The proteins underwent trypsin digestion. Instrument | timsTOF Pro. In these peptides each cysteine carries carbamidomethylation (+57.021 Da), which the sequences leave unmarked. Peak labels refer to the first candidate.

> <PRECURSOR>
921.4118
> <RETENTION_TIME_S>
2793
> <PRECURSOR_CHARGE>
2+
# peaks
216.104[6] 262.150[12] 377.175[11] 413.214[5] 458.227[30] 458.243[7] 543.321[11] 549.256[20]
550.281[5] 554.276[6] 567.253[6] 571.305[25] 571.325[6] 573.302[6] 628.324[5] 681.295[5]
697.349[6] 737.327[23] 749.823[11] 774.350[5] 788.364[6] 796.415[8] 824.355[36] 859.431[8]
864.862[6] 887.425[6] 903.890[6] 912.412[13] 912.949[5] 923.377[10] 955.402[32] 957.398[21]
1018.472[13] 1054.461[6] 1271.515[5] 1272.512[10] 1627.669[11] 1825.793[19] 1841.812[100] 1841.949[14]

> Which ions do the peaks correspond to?
mz,ion
262.150,y2 +SR
377.175,y3 +D
549.256,y5 +TA
737.327,y7 +GM
824.355,y8 +S
955.402,y9 +M
1054.461,y10 +V
1271.515,y12 +GC
749.823,y14++ +NI
1627.669,y15 +E
864.862,y16++ +T
458.227,b4
571.305,b5 +I
628.324,b6 +G
788.364,b7 +C
887.425,b8 +V
1018.472,b9 +M
554.276,b5-NH3
859.431,a8
912.412,precursor-H2O++
1841.812,precursor

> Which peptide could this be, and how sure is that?
ITENIGCVMSGMTADSR
How sure: 0.99

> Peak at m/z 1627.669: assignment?
m/z 1627.669 corresponds to y15, i.e. the last 15 residues (ENIGCVMSGMTADSR), charge 1+.

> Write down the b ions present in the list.
b4, b5, b6, b7, b8 and b9.